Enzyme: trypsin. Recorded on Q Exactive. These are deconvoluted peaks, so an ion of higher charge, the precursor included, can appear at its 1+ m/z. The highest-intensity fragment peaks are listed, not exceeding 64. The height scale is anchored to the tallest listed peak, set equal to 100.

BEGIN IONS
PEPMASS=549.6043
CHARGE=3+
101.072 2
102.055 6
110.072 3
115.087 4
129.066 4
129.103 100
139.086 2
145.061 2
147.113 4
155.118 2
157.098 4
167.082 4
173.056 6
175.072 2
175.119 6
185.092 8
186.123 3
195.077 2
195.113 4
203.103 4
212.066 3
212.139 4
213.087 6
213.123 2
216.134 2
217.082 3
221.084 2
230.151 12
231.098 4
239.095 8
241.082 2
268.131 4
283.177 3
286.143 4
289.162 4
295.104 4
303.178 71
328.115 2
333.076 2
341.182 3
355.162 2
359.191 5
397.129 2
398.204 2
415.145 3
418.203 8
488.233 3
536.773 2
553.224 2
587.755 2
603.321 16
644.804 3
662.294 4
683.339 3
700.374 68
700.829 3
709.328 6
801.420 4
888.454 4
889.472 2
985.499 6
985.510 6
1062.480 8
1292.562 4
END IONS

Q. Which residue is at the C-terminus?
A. Arginine, symbol R.

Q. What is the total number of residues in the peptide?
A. 15 residues.

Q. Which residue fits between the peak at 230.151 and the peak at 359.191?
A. The residue matching the gap of 129.040 is glutamate (E), residue mass 129.043.

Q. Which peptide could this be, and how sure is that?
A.
* TKETDSPSTPGKDQR	near certain, 99%

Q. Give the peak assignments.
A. 303.178 is y2, 700.374 is y6, 603.321 is y5, 230.151 is b2, 418.203 is y3, 185.092 is SP internal, 709.328 is y13 2+, 102.055 is imm E, 175.119 is y1, 213.087 is ET-H2O internal, 985.510 is y9, 359.191 is b3, 231.098 is ET internal, 203.103 is ET-CO internal, 212.139 is b2-H2O, 167.082 is SP-H2O internal, 888.454 is y8, 801.420 is y7, 157.098 is SP-CO internal, 662.294 is b6, 186.123 is GK internal, 217.082 is TD internal, 700.829 is y13-NH3 2+, 644.804 is y12 2+, 283.177 is PGK internal, 341.182 is b3-H2O, 683.339 is y6-NH3, 536.773 is y10 2+, 398.204 is PGKD internal, 101.072 is imm Q, 213.123 is b2-NH3

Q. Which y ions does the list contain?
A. y1, y2, y3, y5, y6, y7, y8, y9, y10, y12 and y13.